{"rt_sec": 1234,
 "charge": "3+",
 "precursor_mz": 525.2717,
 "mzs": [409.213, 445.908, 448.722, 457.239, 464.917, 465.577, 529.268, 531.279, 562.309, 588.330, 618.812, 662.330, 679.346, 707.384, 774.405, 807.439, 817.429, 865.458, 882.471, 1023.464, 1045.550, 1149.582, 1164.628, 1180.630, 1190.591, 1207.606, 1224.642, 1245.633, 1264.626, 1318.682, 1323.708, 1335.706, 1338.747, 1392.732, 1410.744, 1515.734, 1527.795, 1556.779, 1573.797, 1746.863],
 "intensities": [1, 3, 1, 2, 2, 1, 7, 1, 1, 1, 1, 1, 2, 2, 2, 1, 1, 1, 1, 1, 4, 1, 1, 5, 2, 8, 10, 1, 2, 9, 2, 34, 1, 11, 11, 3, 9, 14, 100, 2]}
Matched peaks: 409.213 (y6(2+)), 448.722 (b7-NH3(2+)), 457.239 (b7(2+)), 529.268 (b4), 817.429 (y6), 1045.550 (y8), 1190.591 (b9-NH3), 1207.606 (b9), 1318.682 (b10-NH3), 1335.706 (b10), 1392.732 (b11), 1573.797 (p)
Suggested sequence: REKDVERFFKGY (prob. 0.99)
PTMs: none | Bonds covered: 6 of 11 | Protein: Serine/arginine-rich splicing factor 5 (SRSF5, Q13243) | Location: 16-27 | Observed mass: 1572.793 Da

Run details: In terms of species, the sample is from Homo sapiens. Sample conditions: material: pleural effusion cells; clinical group: epithelioid malignant pleural mesothelioma; extract: HLA class I peptides (W6/32 immunoprecipitation). No protease digestion was performed before the peptides were measured. Data acquired on Bruker Daltonics timsTOF series.